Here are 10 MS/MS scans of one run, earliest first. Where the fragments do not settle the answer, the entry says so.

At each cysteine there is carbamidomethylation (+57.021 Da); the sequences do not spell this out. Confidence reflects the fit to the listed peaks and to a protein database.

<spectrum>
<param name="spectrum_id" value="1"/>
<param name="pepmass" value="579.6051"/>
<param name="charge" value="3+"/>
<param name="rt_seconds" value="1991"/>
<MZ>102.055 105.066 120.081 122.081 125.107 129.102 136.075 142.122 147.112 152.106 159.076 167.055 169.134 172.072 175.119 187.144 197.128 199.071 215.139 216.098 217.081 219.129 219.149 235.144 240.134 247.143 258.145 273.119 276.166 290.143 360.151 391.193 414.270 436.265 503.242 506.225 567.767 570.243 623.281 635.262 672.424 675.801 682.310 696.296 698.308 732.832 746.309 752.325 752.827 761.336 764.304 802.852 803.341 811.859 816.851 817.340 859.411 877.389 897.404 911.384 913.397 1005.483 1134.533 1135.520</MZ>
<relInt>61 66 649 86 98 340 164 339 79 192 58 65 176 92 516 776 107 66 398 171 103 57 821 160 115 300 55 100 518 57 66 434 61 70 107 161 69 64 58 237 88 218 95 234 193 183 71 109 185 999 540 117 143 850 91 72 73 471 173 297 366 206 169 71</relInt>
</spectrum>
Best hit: LTGNSEEKIEEDTDR with an M+1 precursor [high, 99%]
Intensity explained: 56%
Fragment matches:
  175.12 y1
  290.14 y2
  391.19 y3
  506.23 y4
  635.26 y5
  764.30 y6
  877.39 y7
  1005.48 y8
  503.24 y8(2+)
  1134.53 y9
  567.77 y9(2+)
  675.80 y11(2+)
  732.83 y12(2+)
  761.34 y13(2+)
  811.86 y14(2+)
  215.14 b2
  859.41 b8
  273.12 y2-NH3
  623.28 y10-H2O(2+)
  752.33 y13-H2O(2+)
  752.83 y13-NH3(2+)
  802.85 y14-H2O(2+)
  803.34 y14-NH3(2+)
  197.13 b2-H2O
  187.14 a2
  159.08 int(TG)
  172.07 int(GN)
  199.07 int(SE-H2O)
  217.08 int(SE)
  240.13 int(EK-H2O)
  258.15 int(EK)
  360.15 int(TGNS)
  102.06 imm(E)

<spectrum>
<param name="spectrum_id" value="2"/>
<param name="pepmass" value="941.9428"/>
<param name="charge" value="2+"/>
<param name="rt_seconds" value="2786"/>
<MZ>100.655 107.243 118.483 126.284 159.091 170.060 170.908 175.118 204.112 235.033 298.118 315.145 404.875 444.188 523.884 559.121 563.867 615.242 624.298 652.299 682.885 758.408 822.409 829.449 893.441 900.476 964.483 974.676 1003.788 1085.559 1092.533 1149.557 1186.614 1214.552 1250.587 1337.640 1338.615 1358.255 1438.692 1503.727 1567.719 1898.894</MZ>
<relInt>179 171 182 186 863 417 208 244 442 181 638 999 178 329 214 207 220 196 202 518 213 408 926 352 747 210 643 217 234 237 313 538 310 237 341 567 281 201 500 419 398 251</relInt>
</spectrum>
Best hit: WQETSTGQAAGIM(+15.99)TTQR with an M+1 precursor [high, 99%]
Intensity explained: 68%
Fragment matches:
  175.12 y1
  652.30 y5
  822.41 y7
  893.44 y8
  964.48 y9
  1092.53 y10
  1149.56 y11
  1250.59 y12
  1337.64 y13
  1438.69 y14
  1567.72 y15
  315.15 b2
  444.19 b3
  758.41 y7-CH4SO
  829.45 y8-CH4SO
  1085.56 y11-CH4SO
  1186.61 y12-CH4SO
  1503.73 y15-CH4SO
  298.12 b2-NH3
  615.24 b5-NH3
  159.09 imm(W)

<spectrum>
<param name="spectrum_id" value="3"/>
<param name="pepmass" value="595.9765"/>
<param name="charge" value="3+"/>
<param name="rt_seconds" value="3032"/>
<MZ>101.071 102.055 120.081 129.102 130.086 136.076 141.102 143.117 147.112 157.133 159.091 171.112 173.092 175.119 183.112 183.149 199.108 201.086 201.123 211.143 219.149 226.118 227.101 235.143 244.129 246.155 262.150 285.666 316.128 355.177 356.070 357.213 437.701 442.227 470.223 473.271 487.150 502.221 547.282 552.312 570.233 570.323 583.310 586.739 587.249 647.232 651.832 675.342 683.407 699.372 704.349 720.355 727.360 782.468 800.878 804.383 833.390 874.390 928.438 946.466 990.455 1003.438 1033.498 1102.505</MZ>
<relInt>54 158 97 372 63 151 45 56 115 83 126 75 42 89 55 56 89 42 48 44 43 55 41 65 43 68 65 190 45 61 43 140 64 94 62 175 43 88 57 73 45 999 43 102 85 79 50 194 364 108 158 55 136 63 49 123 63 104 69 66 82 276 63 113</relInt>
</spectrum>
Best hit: KIDPESGM(+15.99)EVLPPTGAK with an M+1 precursor [high, 98%]
Intensity explained: 59%
Fragment matches:
  147.11 y1
  473.27 y5
  570.32 y6
  285.67 y6(2+)
  683.41 y7
  782.47 y8
  357.21 b3
  583.31 b5
  727.36 b7
  874.39 b8
  437.70 b8(2+)
  1003.44 b9
  502.22 b9(2+)
  1102.51 b10
  129.10 y1-H2O
  130.09 y1-NH3
  201.12 y2-NH3
  552.31 y6-H2O
  355.18 b7-H2O(2+)
  171.11 int(PT-CO)
  183.15 int(LP-CO)
  199.11 int(PT)
  211.14 int(LP)
  227.10 int(PE)
  647.23 int(PESGM(+15.99)E)
  102.06 imm(E)

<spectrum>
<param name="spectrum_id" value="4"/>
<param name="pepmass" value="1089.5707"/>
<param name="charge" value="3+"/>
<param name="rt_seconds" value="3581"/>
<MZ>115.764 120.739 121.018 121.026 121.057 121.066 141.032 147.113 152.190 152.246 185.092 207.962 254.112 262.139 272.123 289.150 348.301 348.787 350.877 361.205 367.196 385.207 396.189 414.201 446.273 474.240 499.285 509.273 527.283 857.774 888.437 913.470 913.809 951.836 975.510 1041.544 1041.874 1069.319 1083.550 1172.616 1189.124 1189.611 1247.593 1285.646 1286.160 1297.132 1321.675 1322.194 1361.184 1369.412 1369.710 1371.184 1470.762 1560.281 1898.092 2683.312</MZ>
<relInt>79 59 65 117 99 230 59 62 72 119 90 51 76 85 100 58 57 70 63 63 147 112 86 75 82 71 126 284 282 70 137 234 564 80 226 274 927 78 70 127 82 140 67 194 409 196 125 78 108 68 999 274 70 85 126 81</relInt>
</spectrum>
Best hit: AAPSSLPAPEPAKVPEREPPAAAAAPSSQQVDK with an M+2 precursor [fairly high, 90%]
Intensity explained: 48%
Fragment matches:
  147.11 y1
  262.14 y2
  361.21 y3
  888.44 y8
  1172.62 y23(2+)
  1285.65 y25(2+)
  1369.71 y27(2+)
  1041.54 y31(3+)
  414.20 b5
  527.28 b6
  1189.12 b25(2+)
  1083.55 y11-H2O
  1361.18 y27-NH3(2+)
  396.19 b5-H2O
  509.27 b6-H2O
  499.29 a6
  254.11 int(PSS-H2O)
  272.12 int(PSS)
  385.21 int(PSSL)
  1041.87 y31(3+) M+1

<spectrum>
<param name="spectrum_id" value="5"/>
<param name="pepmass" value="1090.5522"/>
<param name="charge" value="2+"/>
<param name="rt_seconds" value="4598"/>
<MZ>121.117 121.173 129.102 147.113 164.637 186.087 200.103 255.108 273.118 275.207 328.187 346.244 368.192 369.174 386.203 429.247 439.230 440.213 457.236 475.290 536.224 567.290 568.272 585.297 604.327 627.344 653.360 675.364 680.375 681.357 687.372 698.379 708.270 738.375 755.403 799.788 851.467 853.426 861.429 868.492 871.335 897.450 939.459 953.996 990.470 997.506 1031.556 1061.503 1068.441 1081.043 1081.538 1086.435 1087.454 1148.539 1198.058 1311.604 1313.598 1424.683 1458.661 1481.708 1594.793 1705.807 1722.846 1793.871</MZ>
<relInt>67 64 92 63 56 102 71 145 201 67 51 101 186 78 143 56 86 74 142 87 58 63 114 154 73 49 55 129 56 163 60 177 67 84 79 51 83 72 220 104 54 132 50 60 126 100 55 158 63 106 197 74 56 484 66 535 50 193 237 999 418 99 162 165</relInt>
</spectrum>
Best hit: ANSLAQLGLYSAEGEAEEAKK with an M+1 precursor [high, 99%]
Intensity explained: 86%
Fragment matches:
  147.11 y1
  275.21 y2
  346.24 y3
  475.29 y4
  604.33 y5
  675.36 y6
  861.43 y8
  990.47 y9
  1061.50 y10
  1148.54 y11
  1311.60 y12
  1424.68 y13
  1481.71 y14
  1594.79 y15
  1722.85 y16
  1793.87 y17
  897.45 y17(2+)
  954.00 y18(2+)
  997.51 y19(2+)
  186.09 b2
  273.12 b3
  386.20 b4
  457.24 b5
  585.30 b6
  698.38 b7
  755.40 b8
  868.49 b9
  1031.56 b10
  129.10 y1-H2O
  1705.81 y16-NH3
  853.43 y16-NH3(2+)
  255.11 b3-H2O
  368.19 b4-H2O
  369.17 b4-NH3
  439.23 b5-H2O
  440.21 b5-NH3
  567.29 b6-H2O
  568.27 b6-NH3
  680.38 b7-H2O
  681.36 b7-NH3
  738.38 b8-NH3
  851.47 b9-NH3
  429.25 a5
  1081.04 parent-H2O(2+)
  1081.54 parent-NH3(2+)
  200.10 int(AQ)

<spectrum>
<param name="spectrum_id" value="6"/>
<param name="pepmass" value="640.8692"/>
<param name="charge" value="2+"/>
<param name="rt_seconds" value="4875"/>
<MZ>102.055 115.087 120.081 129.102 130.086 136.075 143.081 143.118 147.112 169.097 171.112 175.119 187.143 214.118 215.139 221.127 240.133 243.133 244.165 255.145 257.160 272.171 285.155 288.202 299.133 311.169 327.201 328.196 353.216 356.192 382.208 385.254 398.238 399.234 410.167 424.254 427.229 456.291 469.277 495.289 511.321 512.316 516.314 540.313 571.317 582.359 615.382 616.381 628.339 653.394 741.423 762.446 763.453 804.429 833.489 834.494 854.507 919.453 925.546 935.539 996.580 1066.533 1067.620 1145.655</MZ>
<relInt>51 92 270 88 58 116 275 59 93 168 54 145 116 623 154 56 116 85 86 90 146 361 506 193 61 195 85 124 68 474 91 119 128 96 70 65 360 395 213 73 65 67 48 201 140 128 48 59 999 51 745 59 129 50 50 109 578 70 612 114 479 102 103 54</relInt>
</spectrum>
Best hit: AAAAAALLGDALPR [high, 99%]
Error: -0.8 ppm
Intensity explained: 68%
Fragment matches:
  175.12 y1
  272.17 y2
  385.25 y3
  456.29 y4
  571.32 y5
  628.34 y6
  741.42 y7
  854.51 y8
  925.55 y9
  996.58 y10
  1067.62 y11
  143.08 b2
  214.12 b3
  285.16 b4
  356.19 b5
  427.23 b6
  540.31 b7
  653.39 b8
  255.15 y2-NH3
  115.09 a2
  257.16 a4
  328.20 a5
  399.23 a6
  512.32 a7
  143.12 int(LG-CO)
  171.11 int(LG)
  327.20 int(AAAL)

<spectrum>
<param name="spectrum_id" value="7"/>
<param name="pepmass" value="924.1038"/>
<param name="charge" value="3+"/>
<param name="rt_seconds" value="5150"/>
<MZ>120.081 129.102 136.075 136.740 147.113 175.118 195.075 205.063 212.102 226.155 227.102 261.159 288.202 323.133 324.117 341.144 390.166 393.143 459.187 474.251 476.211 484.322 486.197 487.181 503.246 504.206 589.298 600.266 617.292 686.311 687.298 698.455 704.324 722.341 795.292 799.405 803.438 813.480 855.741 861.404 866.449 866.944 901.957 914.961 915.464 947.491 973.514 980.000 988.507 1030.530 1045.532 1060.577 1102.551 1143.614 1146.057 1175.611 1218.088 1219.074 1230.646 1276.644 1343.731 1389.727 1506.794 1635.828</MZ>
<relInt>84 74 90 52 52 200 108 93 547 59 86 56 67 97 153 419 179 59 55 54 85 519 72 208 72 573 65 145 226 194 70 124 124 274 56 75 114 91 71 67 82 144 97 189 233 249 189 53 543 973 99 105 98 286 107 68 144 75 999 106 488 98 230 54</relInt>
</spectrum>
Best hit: STM(+15.99)GSSNNPFNEVLTDLPKPGGGSYGK [high, 99%]
Error: -0.7 ppm
Intensity explained: 28%
Fragment matches:
  147.11 y1
  722.34 y8
  947.49 y10
  474.25 y10(2+)
  1060.58 y11
  1175.61 y12
  1276.64 y13
  1389.73 y14
  866.45 y17(2+)
  988.51 y19(2+)
  1045.53 y20(2+)
  1102.55 y21(2+)
  1146.06 y22(2+)
  1218.09 y24(2+)
  861.40 y25(3+)
  393.14 b4
  795.29 b8
  129.10 y1-H2O
  980.00 y19-NH3(2+)
  212.10 int(PGG)
  120.08 imm(F)
  136.08 imm(Y)
  866.94 y17(2+) M+1

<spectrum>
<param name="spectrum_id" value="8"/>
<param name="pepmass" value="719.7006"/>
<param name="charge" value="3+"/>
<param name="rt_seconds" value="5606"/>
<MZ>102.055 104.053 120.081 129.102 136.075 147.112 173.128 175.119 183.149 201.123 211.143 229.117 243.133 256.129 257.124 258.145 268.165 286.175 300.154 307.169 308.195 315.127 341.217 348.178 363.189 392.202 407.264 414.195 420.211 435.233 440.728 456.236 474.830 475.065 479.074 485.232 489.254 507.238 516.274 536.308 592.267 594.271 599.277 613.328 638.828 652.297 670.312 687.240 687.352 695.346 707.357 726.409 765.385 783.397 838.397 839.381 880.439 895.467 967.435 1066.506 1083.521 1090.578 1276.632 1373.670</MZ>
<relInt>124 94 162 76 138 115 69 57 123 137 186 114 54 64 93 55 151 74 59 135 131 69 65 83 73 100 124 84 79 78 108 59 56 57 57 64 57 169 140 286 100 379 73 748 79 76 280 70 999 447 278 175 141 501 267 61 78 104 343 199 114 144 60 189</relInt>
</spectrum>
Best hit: VGDAAGQAIPPLVEMLSSGSEK with an M+1 precursor [high, 99%]
Intensity explained: 61%
Fragment matches:
  147.11 y1
  363.19 y3
  420.21 y4
  507.24 y5
  594.27 y6
  707.36 y7
  838.40 y8
  967.44 y9
  1066.51 y10
  1276.63 y12
  638.83 y12(2+)
  687.35 y13(2+)
  414.20 b5
  599.28 b7
  670.31 b8
  783.40 b9
  880.44 b10
  1090.58 b12
  258.15 y2-H2O
  652.30 b8-H2O
  765.39 b9-H2O
  129.10 a2
  173.13 int(LS-CO)
  183.15 int(IP-CO)
  201.12 int(LS)
  211.14 int(IP)
  229.12 int(VE)
  257.12 int(AGQ)
  308.20 int(IPP)
  315.13 int(GDAA)
  407.26 int(PPLV)
  536.31 int(PPLVE)
  102.06 imm(E)
  104.05 imm(M)

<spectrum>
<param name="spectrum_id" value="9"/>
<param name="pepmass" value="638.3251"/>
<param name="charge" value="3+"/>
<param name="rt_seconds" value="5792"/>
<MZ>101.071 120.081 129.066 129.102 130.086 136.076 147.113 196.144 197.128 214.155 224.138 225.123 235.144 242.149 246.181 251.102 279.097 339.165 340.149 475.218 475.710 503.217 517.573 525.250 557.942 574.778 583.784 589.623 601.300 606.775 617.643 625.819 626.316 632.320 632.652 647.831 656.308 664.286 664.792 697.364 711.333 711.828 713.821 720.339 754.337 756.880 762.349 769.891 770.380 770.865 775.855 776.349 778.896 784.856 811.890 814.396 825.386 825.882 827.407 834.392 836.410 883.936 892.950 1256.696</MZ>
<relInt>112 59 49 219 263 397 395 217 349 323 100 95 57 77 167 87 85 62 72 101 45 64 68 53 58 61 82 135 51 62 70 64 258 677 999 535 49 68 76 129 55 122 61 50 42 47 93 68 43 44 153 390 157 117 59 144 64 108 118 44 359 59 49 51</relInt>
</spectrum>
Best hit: QLDYVPATISALEEVVK plus a calcium ion in place of two protons (+37.947 Da), site not determined [low, 40%]
Fragment matches:
  147.11 y1
  246.18 y2
  647.83 y12(2+)
  697.36 y13(2+)
  778.90 y14(2+)
  836.41 y15(2+)
  557.94 y15(3+)
  892.95 y16(2+)
  242.15 b2
  129.10 y1-H2O
  130.09 y1-NH3
  769.89 y14-H2O(2+)
  827.41 y15-H2O(2+)
  224.14 b2-H2O
  225.12 b2-NH3
  339.17 b3-H2O
  340.15 b3-NH3
  503.22 b4-NH3
  601.30 b5-H2O
  101.07 a1
  214.16 a2
  632.32 parent-H2O(3+)
  632.65 parent-NH3(3+)
  197.13 int(VP)
  251.10 int(DY-CO)
  279.10 int(DY)
  475.22 int(DYVP)
  136.08 imm(Y)

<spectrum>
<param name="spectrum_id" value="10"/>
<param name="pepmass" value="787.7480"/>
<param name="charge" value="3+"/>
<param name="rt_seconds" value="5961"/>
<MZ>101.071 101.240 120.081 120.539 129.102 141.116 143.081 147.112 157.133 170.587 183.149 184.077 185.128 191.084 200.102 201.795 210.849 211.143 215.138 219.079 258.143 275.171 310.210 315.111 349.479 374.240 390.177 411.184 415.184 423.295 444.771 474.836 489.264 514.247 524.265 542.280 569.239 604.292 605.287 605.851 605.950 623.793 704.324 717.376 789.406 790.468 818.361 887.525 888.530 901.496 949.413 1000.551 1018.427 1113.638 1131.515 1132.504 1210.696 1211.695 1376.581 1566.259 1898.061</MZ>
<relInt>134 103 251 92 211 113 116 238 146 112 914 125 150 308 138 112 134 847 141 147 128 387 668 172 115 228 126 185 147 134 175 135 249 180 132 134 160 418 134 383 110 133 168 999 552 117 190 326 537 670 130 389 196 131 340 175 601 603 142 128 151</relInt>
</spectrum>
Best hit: SMDGTLVNMSIPIVLAIDDVQK with an M+2 precursor [high, 99%]
Intensity explained: 66%
Fragment matches:
  147.11 y1
  275.17 y2
  374.24 y3
  489.26 y4
  604.29 y5
  717.38 y6
  901.50 y8
  1000.55 y9
  1113.64 y10
  1210.70 y11
  605.85 y11(2+)
  219.08 b2
  704.32 b7
  818.36 b8
  949.41 b9
  129.10 y1-H2O
  258.14 y2-NH3
  1018.43 b10-H2O
  1131.52 b11-H2O
  1132.50 b11-NH3
  191.08 a2
  157.13 int(LA-CO)
  183.15 int(IP-CO)
  185.13 int(LA)
  211.14 int(IP)
  215.14 int(TL)
  310.21 int(PIV)
  423.30 int(IPIV)
  101.07 imm(Q)
  1211.70 y11 M+1

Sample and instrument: Sample source (organism): Marchantia polymorpha. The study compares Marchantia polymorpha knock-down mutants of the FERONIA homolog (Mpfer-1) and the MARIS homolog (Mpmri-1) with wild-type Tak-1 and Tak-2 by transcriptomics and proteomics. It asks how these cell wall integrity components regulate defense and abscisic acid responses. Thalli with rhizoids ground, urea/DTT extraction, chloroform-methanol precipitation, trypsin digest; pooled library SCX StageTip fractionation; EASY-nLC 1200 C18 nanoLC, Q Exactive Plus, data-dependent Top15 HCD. Recorded for this sample: run type: fraction series; material: thallus with rhizoids; pooled conditions: Tak-1, Tak-2, Mpfer-1, Mpmri-1; extract: strong cation exchange fractionation; fraction: SCX fraction 6. Cleavage enzyme: trypsin. Mass spectrometer: Q Exactive Plus. Fragmentation method: HCD.